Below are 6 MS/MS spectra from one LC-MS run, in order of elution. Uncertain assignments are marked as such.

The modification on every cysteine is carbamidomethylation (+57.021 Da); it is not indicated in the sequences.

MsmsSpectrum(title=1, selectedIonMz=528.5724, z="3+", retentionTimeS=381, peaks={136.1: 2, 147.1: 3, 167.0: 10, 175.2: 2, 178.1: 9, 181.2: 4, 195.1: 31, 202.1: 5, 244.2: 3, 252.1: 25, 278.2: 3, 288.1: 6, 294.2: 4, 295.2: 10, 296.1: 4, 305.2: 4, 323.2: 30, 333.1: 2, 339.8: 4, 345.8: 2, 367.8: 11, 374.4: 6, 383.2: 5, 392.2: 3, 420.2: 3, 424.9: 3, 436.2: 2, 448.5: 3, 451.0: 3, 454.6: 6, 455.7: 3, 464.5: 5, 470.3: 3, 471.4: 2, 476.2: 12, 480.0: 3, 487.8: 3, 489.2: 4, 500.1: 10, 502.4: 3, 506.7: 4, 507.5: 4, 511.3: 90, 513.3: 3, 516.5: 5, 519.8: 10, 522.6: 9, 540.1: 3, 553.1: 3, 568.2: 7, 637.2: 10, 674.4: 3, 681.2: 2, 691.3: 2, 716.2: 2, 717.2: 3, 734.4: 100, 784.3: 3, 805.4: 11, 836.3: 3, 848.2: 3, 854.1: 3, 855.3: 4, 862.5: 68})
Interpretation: SAHGTNPASAHMAGM(ox)K
P(correct): 0.50
Close rivals: SAHGTNPASAHM(ox)AGMK 0.15
Assignments (first sequence): 147.1: y1; 294.2: y2; 436.2: b5-H2O; 476.2: y14+++; 522.6: prec-H2O+++; 553.1: y5; 568.2: b6; 805.4: b9-H2O

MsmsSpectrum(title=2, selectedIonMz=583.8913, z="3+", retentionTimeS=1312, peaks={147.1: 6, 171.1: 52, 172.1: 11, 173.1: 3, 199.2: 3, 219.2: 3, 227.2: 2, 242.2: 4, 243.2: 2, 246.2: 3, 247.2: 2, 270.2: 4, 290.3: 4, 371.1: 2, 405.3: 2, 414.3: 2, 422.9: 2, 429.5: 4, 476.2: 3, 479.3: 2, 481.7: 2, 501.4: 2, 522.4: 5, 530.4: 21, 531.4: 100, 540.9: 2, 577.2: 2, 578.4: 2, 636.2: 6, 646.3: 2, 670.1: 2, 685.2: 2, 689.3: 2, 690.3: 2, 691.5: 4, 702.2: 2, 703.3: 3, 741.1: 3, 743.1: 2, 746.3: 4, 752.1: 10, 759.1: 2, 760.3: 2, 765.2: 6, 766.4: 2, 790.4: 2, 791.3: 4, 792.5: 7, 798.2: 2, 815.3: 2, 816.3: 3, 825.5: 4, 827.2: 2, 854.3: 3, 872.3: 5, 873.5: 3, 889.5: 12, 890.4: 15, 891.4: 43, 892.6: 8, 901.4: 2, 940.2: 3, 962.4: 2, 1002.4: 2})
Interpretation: ECCHGDLLECADDR
P(correct): 0.90
Mods: only the fixed ones
Assignments: 290.3: y2; 405.3: y3; 476.2: y4; 636.2: y5; 765.2: y6; 766.4: y6 13C; 854.3: b7-H2O; 872.3: b7

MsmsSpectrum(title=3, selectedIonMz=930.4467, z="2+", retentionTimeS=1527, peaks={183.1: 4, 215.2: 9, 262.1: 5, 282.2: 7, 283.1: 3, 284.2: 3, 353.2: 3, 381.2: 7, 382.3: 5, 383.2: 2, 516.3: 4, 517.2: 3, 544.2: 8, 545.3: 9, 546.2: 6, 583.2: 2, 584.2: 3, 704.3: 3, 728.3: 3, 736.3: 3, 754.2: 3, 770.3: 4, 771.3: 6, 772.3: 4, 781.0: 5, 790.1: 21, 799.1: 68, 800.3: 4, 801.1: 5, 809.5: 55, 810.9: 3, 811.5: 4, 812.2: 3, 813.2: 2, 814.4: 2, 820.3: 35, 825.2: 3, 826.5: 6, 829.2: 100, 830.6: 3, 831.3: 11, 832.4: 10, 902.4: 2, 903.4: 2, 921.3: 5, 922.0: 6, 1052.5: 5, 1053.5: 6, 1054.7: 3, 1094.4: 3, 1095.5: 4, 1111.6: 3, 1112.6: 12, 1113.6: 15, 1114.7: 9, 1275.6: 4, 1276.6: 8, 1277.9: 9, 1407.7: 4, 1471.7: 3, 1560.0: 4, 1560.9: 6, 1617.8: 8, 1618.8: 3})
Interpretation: EIPLSETERGEVEEDK
P(correct): 0.90
Mods: none
Assignments: 215.2: a2; 262.1: y2; 704.3: y12++; 770.3: b7; 809.5: y14++; 1094.4: b10-H2O; 1095.5: b10-NH3; 1112.6: b10; 1407.7: y12; 1617.8: y14; 1618.8: y14 13C

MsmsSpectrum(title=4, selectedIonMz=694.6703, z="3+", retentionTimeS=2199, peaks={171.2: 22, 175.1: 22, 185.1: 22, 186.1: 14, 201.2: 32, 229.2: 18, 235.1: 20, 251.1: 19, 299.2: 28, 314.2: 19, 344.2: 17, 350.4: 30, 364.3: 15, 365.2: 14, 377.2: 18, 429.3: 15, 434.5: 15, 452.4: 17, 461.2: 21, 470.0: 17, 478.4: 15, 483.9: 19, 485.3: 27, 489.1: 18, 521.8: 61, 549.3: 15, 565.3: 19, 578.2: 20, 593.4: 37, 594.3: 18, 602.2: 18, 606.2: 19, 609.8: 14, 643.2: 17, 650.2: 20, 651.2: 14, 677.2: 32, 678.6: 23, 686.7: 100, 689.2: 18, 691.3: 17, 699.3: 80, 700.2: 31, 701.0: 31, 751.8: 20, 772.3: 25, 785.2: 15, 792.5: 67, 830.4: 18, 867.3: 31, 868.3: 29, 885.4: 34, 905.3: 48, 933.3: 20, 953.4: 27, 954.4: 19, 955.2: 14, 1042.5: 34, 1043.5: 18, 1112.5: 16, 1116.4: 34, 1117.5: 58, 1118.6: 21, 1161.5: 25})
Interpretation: GHAVLAGM(ox)NVYSSEFENIK
P(correct): 0.90
Mods: oxidation on M8
Assignments: 377.2: b8++; 434.5: b9++; 478.4: b5; 483.9: b10++; 549.3: b6; 565.3: b11++; 578.2: a7; 606.2: b7; 650.2: y5; 867.3: b9; 953.4: y8; 954.4: y8 13C; 1116.4: y9

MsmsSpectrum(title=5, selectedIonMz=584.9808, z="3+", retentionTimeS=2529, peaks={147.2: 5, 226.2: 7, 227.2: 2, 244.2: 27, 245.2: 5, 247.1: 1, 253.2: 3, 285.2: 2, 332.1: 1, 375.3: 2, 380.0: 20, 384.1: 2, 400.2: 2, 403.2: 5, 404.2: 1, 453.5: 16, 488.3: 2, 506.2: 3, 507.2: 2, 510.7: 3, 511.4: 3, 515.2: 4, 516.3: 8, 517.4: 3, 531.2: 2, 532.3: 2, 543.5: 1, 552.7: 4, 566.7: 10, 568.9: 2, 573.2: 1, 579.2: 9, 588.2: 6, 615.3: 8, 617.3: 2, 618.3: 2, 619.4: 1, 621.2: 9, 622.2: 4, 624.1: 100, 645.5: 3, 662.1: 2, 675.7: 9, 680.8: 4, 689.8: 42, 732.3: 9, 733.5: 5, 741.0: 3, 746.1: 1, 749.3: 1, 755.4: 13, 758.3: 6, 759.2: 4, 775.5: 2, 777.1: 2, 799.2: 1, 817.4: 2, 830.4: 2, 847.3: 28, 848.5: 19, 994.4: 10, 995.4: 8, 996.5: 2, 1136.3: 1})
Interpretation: RVHLM(ox)NPMVPGLTGSK
P(correct): 0.25
Close rivals: MRLESLSYQLSGLQK 0.15; RVHLMNPM(ox)VPGLTGSK 0.05
Assignments (first sequence): 147.2: y1; 253.2: y5++; 380.0: y8++; 384.1: b6++; 506.2: b4; 579.2: prec-H2O+++; 624.1: y12++; 680.8: y13++; 732.3: b13++; 758.3: y8; 847.3: b7-NH3

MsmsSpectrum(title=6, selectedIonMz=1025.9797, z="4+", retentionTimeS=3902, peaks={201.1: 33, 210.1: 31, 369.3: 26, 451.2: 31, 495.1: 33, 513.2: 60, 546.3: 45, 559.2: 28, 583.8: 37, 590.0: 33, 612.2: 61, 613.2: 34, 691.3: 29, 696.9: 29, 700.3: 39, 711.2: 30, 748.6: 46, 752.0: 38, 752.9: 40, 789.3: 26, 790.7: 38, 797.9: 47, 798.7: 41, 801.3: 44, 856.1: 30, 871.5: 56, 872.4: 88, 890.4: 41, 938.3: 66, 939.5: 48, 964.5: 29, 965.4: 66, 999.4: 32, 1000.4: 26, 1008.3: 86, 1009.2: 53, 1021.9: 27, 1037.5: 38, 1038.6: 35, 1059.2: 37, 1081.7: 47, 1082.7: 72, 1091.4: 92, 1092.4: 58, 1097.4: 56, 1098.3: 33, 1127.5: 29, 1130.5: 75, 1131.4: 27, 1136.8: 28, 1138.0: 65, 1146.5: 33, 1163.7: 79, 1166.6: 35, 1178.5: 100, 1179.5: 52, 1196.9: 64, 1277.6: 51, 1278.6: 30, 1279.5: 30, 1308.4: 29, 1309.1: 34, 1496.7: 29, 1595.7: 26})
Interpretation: YLPVGCVTFQNISSNVLEESAVSDDVVSPDEEGICSGK
P(correct): 0.60
Assignments: 451.2: y4; 590.0: y11++; 696.9: b12++; 789.3: b7; 890.4: b8; 1021.9: prec-H2O++++; 1037.5: b9; 1091.4: y10; 1092.4: y10 13C; 1178.5: y11; 1179.5: y11 13C; 1277.6: y12; 1278.6: y12 13C; 1496.7: b28-H2O++

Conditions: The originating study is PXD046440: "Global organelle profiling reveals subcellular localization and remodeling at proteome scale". Species in the dataset: Homo sapiens and Human coronavirus OC43. For digestion, trypsin was used. Tandem mass spectra were obtained on Orbitrap Fusion Lumos by means of HCD fragmentation. MS2 resolution: low (0.5 m/z tolerance).